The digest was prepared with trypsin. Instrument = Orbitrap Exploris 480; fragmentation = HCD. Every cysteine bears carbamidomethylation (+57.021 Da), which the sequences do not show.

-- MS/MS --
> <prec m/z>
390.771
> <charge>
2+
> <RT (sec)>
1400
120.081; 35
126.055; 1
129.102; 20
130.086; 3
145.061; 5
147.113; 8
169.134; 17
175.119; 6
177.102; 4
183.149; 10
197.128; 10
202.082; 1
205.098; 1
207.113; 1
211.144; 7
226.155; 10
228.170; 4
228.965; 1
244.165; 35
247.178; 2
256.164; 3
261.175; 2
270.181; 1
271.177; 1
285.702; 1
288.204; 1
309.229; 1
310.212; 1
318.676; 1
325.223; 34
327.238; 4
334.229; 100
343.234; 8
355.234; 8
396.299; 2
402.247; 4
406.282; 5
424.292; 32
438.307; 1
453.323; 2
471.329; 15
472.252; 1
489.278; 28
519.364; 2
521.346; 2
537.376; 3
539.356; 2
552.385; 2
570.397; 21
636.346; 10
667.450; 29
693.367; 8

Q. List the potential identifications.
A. LPVKVPK
Confidence: 0.99
Alternatives: none

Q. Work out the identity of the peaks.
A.
y(6) 2+: 334.229
y(2): 244.165
y(3)-H2O: 325.223
internal PVKV: 424.292
y(6): 667.450
y(5): 570.397
y(1)-H2O: 129.102
internal PV-CO: 169.134
y(4): 471.329
a(2): 183.149
y(2)-H2O: 226.155
internal PV: 197.128
y(3): 343.234
y(1): 147.113
b(2): 211.144
internal VK: 228.170
internal VKV: 327.238
b(5): 537.376
y(1)-NH3: 130.086
internal PVKVP: 521.346
b(5)-H2O: 519.364
b(3): 310.212
y(5) 2+: 285.702
b(4): 438.307

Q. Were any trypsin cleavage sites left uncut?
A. 1 missed: after K4.

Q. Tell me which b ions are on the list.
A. b2, b3, b4 and b5.